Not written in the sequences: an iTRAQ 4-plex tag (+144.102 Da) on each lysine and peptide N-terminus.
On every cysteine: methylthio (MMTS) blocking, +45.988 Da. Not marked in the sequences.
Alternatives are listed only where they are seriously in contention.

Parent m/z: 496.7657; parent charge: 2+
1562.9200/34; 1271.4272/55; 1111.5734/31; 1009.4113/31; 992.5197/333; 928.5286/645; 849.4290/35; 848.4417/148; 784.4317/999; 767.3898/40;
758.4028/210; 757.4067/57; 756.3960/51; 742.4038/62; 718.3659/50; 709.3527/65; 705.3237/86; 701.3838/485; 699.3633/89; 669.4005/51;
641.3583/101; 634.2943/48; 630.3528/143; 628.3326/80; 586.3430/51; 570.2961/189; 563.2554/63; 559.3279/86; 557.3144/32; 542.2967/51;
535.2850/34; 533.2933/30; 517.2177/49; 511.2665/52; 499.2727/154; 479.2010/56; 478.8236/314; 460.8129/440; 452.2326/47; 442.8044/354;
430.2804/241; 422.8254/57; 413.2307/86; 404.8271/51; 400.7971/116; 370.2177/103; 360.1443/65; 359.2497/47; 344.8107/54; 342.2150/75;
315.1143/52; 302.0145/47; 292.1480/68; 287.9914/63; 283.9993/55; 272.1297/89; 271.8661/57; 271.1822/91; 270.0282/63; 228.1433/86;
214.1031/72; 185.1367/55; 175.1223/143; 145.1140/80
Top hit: M[Oxidation]AAEAALR [99%]
Share of listed intensity explained: 27% | Bonds covered: 7 of 7 | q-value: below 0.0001 | From protein: Ribose-5-phosphate isomerase A (rpiA, B5ENJ5) | Residues: 9-16 | Organism: Acidithiobacillus ferrooxidans | Measured neutral mass: 991.517 Da | Residues whose order the peaks leave open: none
Interpreted peaks: 175.12 [y(1) +R] | 430.28 [y(4) +AAL] | 559.33 [y(5) +E] | 630.35 [y(6) +A] | 701.38 [y(7) +A] | 292.15 [b(1) +M[Oxidation]] | 563.26 [b(4) +AAE] | 634.29 [b(5) +A] | 705.32 [b(6) +A] | 342.22 [y(3)-NH3] | 542.30 [y(5)-NH3] | 370.22 [b(3)-CH4SO] | 570.30 [b(5)-CH4SO] | 992.52 [precursor]

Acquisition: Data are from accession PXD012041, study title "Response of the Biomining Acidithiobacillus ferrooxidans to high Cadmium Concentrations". Origin (species): Acidithiobacillus ferrooxidans ATCC 53993. Sample details: strain: ATCC 53993; material: cells; itraq mix: control (114), adapted to 100 mM CdSO4 (115), 60 min shock in 75 mM CdSO4 (116). Digestion: trypsin. Measurements were performed with TripleTOF 5600 as the instrument.